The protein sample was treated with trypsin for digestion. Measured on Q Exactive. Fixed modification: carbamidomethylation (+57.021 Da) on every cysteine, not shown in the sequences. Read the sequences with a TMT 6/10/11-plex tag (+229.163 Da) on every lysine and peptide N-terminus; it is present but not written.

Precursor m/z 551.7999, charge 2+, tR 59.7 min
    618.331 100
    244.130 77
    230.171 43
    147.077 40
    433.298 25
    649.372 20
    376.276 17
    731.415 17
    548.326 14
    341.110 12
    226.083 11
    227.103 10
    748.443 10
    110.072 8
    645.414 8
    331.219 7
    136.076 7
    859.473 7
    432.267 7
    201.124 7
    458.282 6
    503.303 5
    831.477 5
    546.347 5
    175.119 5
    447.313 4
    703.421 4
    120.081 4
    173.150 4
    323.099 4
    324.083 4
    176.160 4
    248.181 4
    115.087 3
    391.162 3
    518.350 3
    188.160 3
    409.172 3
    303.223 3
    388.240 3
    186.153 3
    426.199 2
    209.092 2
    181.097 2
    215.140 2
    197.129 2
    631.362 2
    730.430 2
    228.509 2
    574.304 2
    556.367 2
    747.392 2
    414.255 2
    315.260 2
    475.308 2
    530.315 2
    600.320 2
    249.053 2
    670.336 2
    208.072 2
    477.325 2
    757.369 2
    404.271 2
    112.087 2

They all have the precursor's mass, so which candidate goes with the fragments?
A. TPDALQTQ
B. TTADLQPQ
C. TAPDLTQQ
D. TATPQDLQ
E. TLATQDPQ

B, peptide TTADLQPQ. b and y ions matched to peaks: 2 for A, 8 for B, 2 for C, 3 for D and 4 for E.

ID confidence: 99%
Ions assigned: 147.077 is y1 | 227.103 is y2-NH3 | 230.171 is intact tag | 244.130 is y2 | 303.223 is a1 | 331.219 is b1 | 404.271 is a2 | 414.255 is b2-H2O | 432.267 is b2 | 475.308 is a3 | 503.303 is b3 | 600.320 is b4-H2O | 618.331 is b4 | 703.421 is a5 | 731.415 is b5 | 831.477 is a6 | 859.473 is b6